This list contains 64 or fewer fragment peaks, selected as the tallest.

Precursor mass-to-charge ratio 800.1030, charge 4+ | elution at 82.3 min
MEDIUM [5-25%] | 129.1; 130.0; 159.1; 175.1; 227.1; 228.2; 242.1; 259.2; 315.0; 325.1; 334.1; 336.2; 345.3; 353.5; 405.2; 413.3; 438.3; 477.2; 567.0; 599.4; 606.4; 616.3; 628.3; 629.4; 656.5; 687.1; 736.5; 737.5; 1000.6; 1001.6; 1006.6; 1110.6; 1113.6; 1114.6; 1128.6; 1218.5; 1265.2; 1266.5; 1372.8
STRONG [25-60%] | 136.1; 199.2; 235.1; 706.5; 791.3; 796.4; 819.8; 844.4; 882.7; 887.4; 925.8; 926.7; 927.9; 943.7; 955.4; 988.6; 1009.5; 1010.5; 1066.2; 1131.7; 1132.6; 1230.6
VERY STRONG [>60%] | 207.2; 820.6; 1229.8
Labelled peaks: 175.1 (y1 +R) | 616.3 (y5) | 606.4 (y10 2+) | 736.5 (y12 2+ +EM) | 943.7 (y16 2+) | 1009.5 (y17 2+ +M) | 1066.2 (y18 2+ +I) | 1131.7 (y19 2+ +M) | 1229.8 (y21 2+ +PV) | 1265.2 (y22 2+ +A) | 925.8 (y24 3+ +MD) | 988.6 (y26 3+ +TS) | 235.1 (b2 +SF) | 336.2 (b3 +T) | 656.5 (b12 2+) | 1000.6 (y17-H2O 2+) | 405.2 (b4-H2O) | 207.2 (a2)
Possible sequences:
1. SFTSMDAPVMIMN(deam)GKDEMHDVEDELAQR 85%
2. SFTSMDAPVMIMNGKDEMHDVEDELAQ(deam)R 5%
The site of the modification is ambiguous.
PTMs: deamidation on N13 | Chemical formula: C132H209N35O49S4 | Monoisotopic mass: 3196.3821 Da | Mass error: +0.2 ppm | Backbone bonds with an ion: 13 of 27 | Protein match: Gamma-adducin (Add3, Q9QYB5) | Protein positions: 618-645 | Stretches of unproven order: S1-F2, M5-D6, P8-V9, N13-D16, E17-M18, H19-D23, E24-Q27

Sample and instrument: The sample was prepared from Mus musculus. Experimental condition: strain: TX1072 female embryonic stem cell line or derived clone; material: embryonic stem cell nuclear extract; extract: anti-FLAG immunoprecipitation, on-bead digest. Proteins were subjected to digestion with trypsin. The measurements used Orbitrap Fusion as the mass spectrometer and HCD for fragmentation. Expect fragment mass errors of up to 0.5 m/z.